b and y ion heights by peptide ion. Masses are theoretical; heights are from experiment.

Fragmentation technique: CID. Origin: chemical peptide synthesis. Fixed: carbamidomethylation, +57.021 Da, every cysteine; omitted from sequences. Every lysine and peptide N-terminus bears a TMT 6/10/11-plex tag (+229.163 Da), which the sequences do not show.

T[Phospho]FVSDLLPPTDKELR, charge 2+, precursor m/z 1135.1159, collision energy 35
```
1184.684 [100] [y8]
774.503 [34] [y4]
1410.852 [32] [y10]
972.464 [22] [b6]
859.380 [17] [b5]
1297.768 [12] [y9]
889.530 [8] [y5]
657.321 [7] [b3]
806.959 [7] [y12 2+]
930.027 [7] [y14 2+]
1612.911 [7] [y12]
1859.048 [7] [y14]
1495.728 [6] [b11]
991.518 [5] [b13 2+]
592.845 [4] [y8 2+]
411.184 [3] [b1]
705.930 [3] [y10 2+]
990.578 [3] [y6]
1048.060 [3] [b14 2+]
1525.879 [3] [y11]
558.253 [2] [b2]
744.353 [2] [b4]
856.493 [2] [y13 2+]
926.997 [2] [b12 2+]
1182.601 [2] [b8]
1711.979 [2] [y13]
1982.029 [2] [b13]
544.319 [1] [y7 2+]
649.388 [1] [y9 2+]
763.443 [1] [y11 2+]
1380.701 [1] [b10]
```

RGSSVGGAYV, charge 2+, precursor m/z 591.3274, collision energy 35
```
532.788 [100] [b9 2+]
451.256 [85] [b8 2+]
901.505 [48] [b8]
415.738 [18] [b7 2+]
281.150 [13] [y2]
830.468 [8] [b7]
716.425 [7] [b5]
387.227 [5] [b6 2+]
773.447 [5] [b6]
1064.569 [5] [b9]
358.716 [3] [b5 2+]
386.271 [3] [b1]
443.293 [3] [b2]
530.325 [3] [b3]
565.298 [3] [y6]
466.230 [2] [y5]
617.357 [2] [b4]
739.362 [2] [y8]
652.330 [1] [y7]
```

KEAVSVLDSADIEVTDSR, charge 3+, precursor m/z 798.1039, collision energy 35
```
650.897 [100] [b8 2+]
487.308 [40] [b5 2+]
536.842 [40] [b6 2+]
787.508 [40] [b3]
593.384 [38] [b7 2+]
1066.080 [37] [b16 2+]
908.509 [28] [b13 2+]
1092.517 [24] [y10]
819.421 [22] [y7]
694.414 [21] [b9 2+]
1207.544 [21] [y11]
443.792 [19] [b4 2+]
843.988 [18] [b12 2+]
934.448 [18] [y8]
478.226 [17] [y4]
262.151 [16] [y2]
706.337 [16] [y6]
358.739 [13] [b2 2+]
394.258 [12] [b3 2+]
577.294 [12] [y5]
1005.485 [11] [y9]
729.932 [10] [b10 2+]
1320.628 [10] [y12]
886.576 [8] [b4]
958.043 [8] [b14 2+]
1008.567 [7] [b15 2+]
753.868 [6] [y14 2+]
973.608 [6] [b5]
1109.596 [6] [b17 2+]
716.471 [5] [b2]
1072.677 [5] [b6]
377.178 [3] [y3]
587.428 [3] [b1]
1419.696 [3] [y13]
1506.728 [3] [y14]
660.818 [2] [y12 2+]
1185.761 [2] [b7]
1300.788 [2] [b8]
294.218 [1] [b1 2+]
604.276 [1] [y11 2+]
903.442 [1] [y17 2+]
1605.797 [1] [y15]
```

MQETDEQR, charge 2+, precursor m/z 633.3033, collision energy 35
```
834.386 [100] [b5]
963.429 [60] [b6]
432.220 [48] [y3]
303.178 [47] [y2]
618.312 [21] [b3]
489.269 [11] [b2]
648.295 [11] [y5]
1091.488 [10] [b7]
719.360 [9] [b4]
361.211 [8] [b1]
905.396 [7] [y7]
777.337 [6] [y6]
547.247 [3] [y4]
```

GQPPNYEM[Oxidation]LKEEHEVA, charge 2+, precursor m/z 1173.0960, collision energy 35
```
1079.038 [100] [b14 2+]
965.975 [86] [y14 2+]
1128.572 [71] [b15 2+]
415.250 [57] [b2]
945.987 [43] [b12 2+]
1014.517 [43] [b13 2+]
1015.505 [43] [b7]
1070.568 [43] [y7]
1930.942 [43] [y14]
881.466 [14] [b11 2+]
886.462 [14] [b6]
```

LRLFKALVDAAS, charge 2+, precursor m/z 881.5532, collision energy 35
```
757.995 [100] [b9 2+]
829.032 [32] [b11 2+]
793.513 [26] [b10 2+]
650.947 [14] [b7 2+]
700.481 [13] [b8 2+]
594.405 [5] [b6 2+]
759.508 [2] [b4]
```

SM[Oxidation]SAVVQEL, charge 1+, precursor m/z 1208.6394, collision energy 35
```
1077.545 [100] [b8]
820.444 [87] [b6]
721.375 [78] [b5]
948.502 [64] [b7]
622.307 [31] [b4]
551.270 [8] [b3]
464.238 [5] [b2]
658.377 [3] [y6]
488.271 [1] [y4]
892.444 [1] [y8]
```

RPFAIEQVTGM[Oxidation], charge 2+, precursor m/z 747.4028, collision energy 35
```
636.369 [100] [b9 2+]
585.845 [92] [b8 2+]
536.311 [77] [b7 2+]
664.880 [69] [b10 2+]
943.556 [38] [b6]
1170.683 [38] [b8]
386.271 [23] [b1]
472.282 [23] [b6 2+]
814.514 [23] [b5]
1071.615 [23] [b7]
324.122 [15] [y3]
701.430 [15] [b4]
1108.534 [15] [y10]
551.249 [8] [y5]
630.393 [8] [b3]
680.292 [8] [y6]
1271.731 [8] [b9]
1328.752 [8] [b10]
```

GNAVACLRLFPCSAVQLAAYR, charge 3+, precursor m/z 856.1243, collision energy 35
```
820.468 [100] [y7]
826.440 [51] [y14 2+]
802.408 [45] [b6]
666.376 [41] [b10 2+]
1115.095 [39] [b19 2+]
987.516 [34] [b16 2+]
1235.620 [29] [y11]
1196.627 [28] [b20 2+]
838.434 [24] [b13 2+]
873.953 [24] [b14 2+]
1044.058 [24] [b17 2+]
923.487 [22] [b15 2+]
998.516 [20] [y17 2+]
571.340 [18] [b4]
1140.591 [18] [y20 2+]
978.537 [16] [y9]
536.300 [15] [b8 2+]
1079.577 [15] [b18 2+]
882.983 [14] [y15 2+]
1083.569 [14] [y19 2+]
472.272 [12] [b3]
721.399 [10] [y6]
1048.051 [10] [y18 2+]
1382.688 [10] [y12]
593.341 [9] [y5]
794.918 [9] [b12 2+]
962.998 [9] [y16 2+]
642.377 [7] [b5]
891.505 [7] [y8]
592.842 [6] [b9 2+]
691.848 [6] [y12 2+]
748.390 [6] [y13 2+]
915.492 [6] [b7]
1184.677 [6] [b9]
1495.773 [6] [y13]
618.314 [5] [y11 2+]
714.903 [5] [b11 2+]
1071.593 [5] [b8]
1138.567 [5] [y10]
287.192 [4] [b1]
480.257 [4] [y4]
489.772 [4] [y9 2+]
1331.745 [4] [b10]
401.235 [3] [b2]
361.203 [2] [y6 2+]
409.219 [2] [y3]
410.737 [1] [y7 2+]
1588.829 [1] [b12]
```